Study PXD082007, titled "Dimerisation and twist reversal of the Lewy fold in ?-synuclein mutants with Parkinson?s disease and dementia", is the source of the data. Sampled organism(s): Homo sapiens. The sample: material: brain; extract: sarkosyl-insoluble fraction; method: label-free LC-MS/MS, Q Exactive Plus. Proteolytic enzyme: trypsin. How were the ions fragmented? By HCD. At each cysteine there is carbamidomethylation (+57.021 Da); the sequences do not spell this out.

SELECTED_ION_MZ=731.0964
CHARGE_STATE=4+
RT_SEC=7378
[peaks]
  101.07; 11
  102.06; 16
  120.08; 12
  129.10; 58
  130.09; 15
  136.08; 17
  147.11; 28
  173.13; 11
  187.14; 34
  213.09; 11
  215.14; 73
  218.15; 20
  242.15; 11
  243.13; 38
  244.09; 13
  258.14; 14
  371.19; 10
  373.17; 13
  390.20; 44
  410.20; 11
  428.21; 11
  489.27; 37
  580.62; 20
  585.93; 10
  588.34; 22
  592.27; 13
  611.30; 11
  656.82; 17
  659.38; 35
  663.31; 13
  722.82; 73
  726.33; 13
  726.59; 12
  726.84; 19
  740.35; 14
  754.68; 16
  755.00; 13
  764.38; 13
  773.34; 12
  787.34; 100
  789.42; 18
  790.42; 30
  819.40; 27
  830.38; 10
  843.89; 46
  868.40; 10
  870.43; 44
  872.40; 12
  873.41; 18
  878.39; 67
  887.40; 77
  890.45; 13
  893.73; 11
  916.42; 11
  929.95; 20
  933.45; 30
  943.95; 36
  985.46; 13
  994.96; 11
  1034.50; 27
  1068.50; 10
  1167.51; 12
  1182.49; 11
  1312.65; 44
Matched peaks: none
Shortlist: unassigned